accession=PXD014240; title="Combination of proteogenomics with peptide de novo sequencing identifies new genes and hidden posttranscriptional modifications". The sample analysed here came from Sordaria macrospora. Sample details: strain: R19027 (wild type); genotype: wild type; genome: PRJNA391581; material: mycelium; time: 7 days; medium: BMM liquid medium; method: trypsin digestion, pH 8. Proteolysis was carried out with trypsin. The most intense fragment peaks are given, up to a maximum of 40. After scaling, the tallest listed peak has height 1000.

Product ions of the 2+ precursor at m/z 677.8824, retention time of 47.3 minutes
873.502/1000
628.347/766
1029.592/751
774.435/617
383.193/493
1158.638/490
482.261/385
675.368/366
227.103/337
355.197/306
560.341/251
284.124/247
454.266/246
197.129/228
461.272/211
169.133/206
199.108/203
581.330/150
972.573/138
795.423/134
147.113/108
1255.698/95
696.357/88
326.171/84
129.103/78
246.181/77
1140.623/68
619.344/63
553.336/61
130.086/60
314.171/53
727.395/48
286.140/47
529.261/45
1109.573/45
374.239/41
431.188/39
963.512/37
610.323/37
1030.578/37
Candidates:
1. VPEGVVVDVSQVK [99%]
PTMs: none
Monoisotopic mass: 1353.7504 Da
Precursor mass error: -0.1 ppm
Explained intensity: 96%
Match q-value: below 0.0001
Species: Sordaria macrospora
Annotated peaks:
129.10,y1-H2O
130.09,y1-NH3
147.11,y1
169.13,a2
197.13,b2
199.11,int(PE-CO)
227.10,int(PE)
246.18,y2
284.12,int(PEG)
286.14,int(EGV)
314.17,int(VVD)
326.17,b3
355.20,a4
374.24,y3
383.19,b4
454.27,a5
461.27,y4
482.26,b5
553.34,a6
560.34,y5
581.33,b6
619.34,y12-H2O(2+)
628.35,y12(2+)
675.37,y6
774.44,y7
795.42,b8
873.50,y8
963.51,b10-H2O
972.57,y9
1029.59,y10
1140.62,y11-H2O
1158.64,y11
1255.70,y12